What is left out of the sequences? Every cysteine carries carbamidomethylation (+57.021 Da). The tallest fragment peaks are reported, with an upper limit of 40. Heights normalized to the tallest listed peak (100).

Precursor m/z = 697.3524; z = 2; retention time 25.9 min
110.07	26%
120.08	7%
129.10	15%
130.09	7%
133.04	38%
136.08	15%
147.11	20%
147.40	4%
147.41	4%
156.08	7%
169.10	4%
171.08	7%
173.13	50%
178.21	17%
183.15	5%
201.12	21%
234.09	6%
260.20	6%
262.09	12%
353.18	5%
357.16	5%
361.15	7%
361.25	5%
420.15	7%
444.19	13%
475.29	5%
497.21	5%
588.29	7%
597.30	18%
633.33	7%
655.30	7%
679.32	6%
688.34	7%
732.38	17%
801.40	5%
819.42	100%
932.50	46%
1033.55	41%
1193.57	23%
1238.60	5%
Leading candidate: SLCTISNQETIK
Match confidence: confident, 99%
Molecular formula: C57H100N16O22S; Calculated mass: 1392.6919 Da; Explained intensity: 76%; Backbone bonds with an ion: 8 of 11; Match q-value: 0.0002; Measured neutral mass: 1392.690 Da; Residues whose order the peaks leave open: S1-L2, N7-E9
Interpreted peaks:
  819.42 y7
  173.13 a2
  932.50 y8
  1033.55 y9
  133.04 Imm-C(cam)
  1193.57 y10
  201.12 b2
  147.11 y1
  597.30 y10++
  732.38 y6
  129.10 y1-H2O
  444.19 b4-H2O
  262.09 CT internal
  361.15 b3
  588.29 y10-H2O++
  130.09 y1-NH3
  688.34 precursor-H2O++
  260.20 y2
  234.09 CT-CO internal
  361.25 y3
  801.40 y7-H2O

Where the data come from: Recorded for this sample: run type: standard; material: synthetic tryptic peptide pool. The mass spectrometer used was Orbitrap Fusion ETD, with HCD as the fragmentation method. These are synthetic peptides, not a digest.